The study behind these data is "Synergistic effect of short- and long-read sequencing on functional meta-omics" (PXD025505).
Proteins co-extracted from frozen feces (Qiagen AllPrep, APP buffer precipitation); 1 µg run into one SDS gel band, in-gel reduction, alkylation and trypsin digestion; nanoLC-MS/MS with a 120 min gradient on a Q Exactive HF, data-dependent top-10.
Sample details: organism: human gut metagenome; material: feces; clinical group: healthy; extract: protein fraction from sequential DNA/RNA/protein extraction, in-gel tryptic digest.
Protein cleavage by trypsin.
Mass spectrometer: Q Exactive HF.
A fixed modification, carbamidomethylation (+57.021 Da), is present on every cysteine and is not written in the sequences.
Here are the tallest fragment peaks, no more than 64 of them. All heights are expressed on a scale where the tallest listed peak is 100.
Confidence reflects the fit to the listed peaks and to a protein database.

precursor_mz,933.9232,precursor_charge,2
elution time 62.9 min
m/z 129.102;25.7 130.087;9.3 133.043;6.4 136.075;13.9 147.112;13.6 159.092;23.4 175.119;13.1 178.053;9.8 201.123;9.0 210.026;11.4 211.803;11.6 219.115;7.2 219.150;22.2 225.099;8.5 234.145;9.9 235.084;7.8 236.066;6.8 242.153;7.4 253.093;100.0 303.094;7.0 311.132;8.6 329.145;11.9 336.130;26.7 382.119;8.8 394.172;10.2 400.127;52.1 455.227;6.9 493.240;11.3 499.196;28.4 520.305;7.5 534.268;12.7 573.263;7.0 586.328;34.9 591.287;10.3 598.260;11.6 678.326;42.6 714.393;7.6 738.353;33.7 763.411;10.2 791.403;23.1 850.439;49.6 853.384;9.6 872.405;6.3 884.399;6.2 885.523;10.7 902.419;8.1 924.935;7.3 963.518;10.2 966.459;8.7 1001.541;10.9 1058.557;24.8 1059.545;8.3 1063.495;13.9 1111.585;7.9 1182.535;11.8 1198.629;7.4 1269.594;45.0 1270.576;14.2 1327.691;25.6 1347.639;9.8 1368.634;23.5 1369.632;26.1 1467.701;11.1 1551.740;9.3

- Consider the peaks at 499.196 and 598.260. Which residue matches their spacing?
  The two peaks differ by 99.064; this matches valine (V), residue mass 99.068.

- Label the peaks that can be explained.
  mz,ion
147.112,y1 +K
534.268,y4 +NSW
591.287,y5 +G
738.353,y6 +F
853.384,y7 +D
966.459,y8 +L
1182.535,y10 +SE
1269.594,y11 +S
1368.634,y12 +V
1467.701,y13 +V
253.093,b2 +DH
400.127,b3 +M(ox)
499.196,b4 +V
598.260,b5 +V
129.102,y1-H2O
130.087,y1-NH3
235.084,b2-H2O
336.130,b3-CH4SO
382.119,b3-H2O
225.099,a2
159.092,immonium W
1369.632,y12 13C

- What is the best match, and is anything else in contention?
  {"DHM(ox)VVSSELDFGNSWK": 0.99}

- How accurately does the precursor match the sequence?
  Against the calculated m/z of 933.9200, the error is +3.4 ppm.

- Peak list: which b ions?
  b2, b3, b4 and b5.